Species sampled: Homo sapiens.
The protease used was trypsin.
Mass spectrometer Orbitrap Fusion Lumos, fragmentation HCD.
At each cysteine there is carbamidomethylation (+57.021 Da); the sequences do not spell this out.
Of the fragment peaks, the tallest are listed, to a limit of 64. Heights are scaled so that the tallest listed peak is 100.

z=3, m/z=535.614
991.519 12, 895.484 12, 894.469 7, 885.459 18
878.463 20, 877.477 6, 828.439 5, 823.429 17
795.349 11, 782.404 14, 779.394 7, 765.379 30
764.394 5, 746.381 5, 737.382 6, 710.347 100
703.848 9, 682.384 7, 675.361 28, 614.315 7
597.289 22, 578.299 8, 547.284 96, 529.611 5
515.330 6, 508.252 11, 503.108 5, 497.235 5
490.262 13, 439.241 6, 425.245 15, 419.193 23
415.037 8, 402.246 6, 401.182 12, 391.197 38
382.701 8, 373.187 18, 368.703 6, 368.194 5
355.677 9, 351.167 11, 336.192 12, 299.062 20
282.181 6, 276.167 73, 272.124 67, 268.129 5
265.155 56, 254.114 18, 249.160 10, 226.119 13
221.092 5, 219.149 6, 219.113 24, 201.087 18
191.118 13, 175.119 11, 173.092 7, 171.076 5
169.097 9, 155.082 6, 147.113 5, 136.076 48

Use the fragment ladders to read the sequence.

A neutral mass of 1603.820 Da follows from the precursor at m/z 535.614 with charge 3+.

y series, reading in from the C-terminus, initial value water plus a proton (19.018):
y1 175.119: +156.101 = R
y2 276.167: +101.048 = T
y3 391.197: +115.030 = D
y4 490.262: +99.065 = V
y5 547.284: +57.022 = G
y6 710.347: +163.063 = Y
y7 823.429: +113.082 = L/I
y8 894.469: +71.040 = A
y9 991.519: +97.050 = P
What remains between the final y ion and the whole peptide (MH+)? 613.31 = a gap of unknown composition

b ladder (N-terminus first), start = proton (1.007):
b? 614.315: +613.308 = a gap of unknown composition
b? 782.404: +168.089 = a gap that fits A + P (order open)
b? 895.484: +113.080 = L/I

Result: {613.308}PALYGVDTR, incomplete where a mass is shown. Mass does not tell L from I, so L stands for either.

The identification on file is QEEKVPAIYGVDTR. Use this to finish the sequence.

613.308 = QEEKV (calculated 613.307)
Peptide mass: 1603.821 Da (calculated).

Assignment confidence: 99%
Fragment annotation: 175.119 -> y1; 276.167 -> y2; 391.197 -> y3; 490.262 -> y4; 547.284 -> y5; 710.347 -> y6; 355.677 -> y6++; 823.429 -> y7; 894.469 -> y8; 991.519 -> y9; 614.315 -> b5; 782.404 -> b7; 895.484 -> b8; 373.187 -> y3-H2O; 497.235 -> b4-H2O; 597.289 -> b5-NH3; 764.394 -> b7-H2O; 765.379 -> b7-NH3; 382.701 -> b7-H2O++; 877.477 -> b8-H2O; 878.463 -> b8-NH3; 439.241 -> b8-H2O++; 529.611 -> precursor-H2O+++; 169.097 -> internal PA; 221.092 -> internal YG; 272.124 -> internal GVD; 282.181 -> internal PAI; 136.076 -> Y immonium